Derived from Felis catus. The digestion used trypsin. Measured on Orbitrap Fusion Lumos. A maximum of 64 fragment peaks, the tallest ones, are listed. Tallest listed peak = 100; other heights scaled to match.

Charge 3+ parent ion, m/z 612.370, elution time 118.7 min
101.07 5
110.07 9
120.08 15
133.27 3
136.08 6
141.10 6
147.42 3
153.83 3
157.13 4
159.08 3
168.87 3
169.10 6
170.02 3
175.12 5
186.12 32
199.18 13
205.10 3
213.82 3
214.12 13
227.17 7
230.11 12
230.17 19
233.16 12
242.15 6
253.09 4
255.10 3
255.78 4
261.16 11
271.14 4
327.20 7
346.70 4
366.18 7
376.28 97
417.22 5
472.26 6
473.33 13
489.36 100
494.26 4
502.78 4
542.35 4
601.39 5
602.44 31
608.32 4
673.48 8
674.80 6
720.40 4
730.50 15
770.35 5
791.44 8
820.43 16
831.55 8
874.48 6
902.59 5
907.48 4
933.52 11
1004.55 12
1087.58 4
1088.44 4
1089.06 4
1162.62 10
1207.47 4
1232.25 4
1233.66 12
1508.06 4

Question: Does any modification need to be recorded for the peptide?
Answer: Yes, this peptide has a TMT 6/10/11-plex tag on K15.

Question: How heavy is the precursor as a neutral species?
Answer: It is 1834.088 Da, since (m/z − 1.00728) × 3 gives that value.

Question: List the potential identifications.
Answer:
  NVLQLHDLATGALLK[TMT6plex] 0.99

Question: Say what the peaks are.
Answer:
* 376.28 = y1
* 489.36 = y2
* 602.44 = y3
* 673.48 = y4
* 730.50 = y5
* 831.55 = y6
* 902.59 = y7
* 214.12 = b2
* 327.20 = b3
* 820.43 = b7
* 933.52 = b8
* 1004.55 = b9
* 502.78 = b9++
* 1162.62 = b11
* 1233.66 = b12
* 494.26 = b9-NH3++
* 1087.58 = b10-H2O
* 608.32 = b12-H2O++
* 186.12 = a2
* 159.08 = internal TG
* 199.18 = internal LL-CO
* 227.17 = internal LL
* 230.11 = internal ATG
* 242.15 = internal LQ
* 253.09 = internal HD
* 366.18 = internal LHD
* 101.07 = imm Q
* 110.07 = imm H
* 230.17 = intact tag